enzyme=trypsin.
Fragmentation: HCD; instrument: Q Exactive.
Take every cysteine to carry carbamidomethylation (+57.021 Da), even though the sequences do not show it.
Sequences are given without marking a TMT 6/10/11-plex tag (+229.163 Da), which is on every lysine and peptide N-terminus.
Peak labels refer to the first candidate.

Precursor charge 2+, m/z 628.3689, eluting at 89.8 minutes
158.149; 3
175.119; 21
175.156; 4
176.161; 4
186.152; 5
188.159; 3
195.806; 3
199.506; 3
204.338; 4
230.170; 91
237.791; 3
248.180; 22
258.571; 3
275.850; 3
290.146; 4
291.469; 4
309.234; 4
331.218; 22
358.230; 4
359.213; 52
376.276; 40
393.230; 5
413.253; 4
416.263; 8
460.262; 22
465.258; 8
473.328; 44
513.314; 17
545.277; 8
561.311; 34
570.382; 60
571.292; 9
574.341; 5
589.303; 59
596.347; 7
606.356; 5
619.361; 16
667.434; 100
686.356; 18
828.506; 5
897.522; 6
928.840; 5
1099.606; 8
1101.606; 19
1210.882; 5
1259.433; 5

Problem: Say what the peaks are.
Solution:
376.276 → y1+
473.328 → y2+
570.382 → y3+
667.434 → y4+
897.522 → y6+
359.213 → b1+
460.262 → b2+
589.303 → b3+
686.356 → b4+
571.292 → b3-H2O+
331.218 → a1+
561.311 → a3+
619.361 → precursor-H2O++
230.170 → intact tag

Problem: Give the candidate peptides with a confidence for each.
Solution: ETEPPPK (0.99)

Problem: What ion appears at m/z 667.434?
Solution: It is y4+ at m/z 667.434: the last 4 residues (PPPK), charge 1+.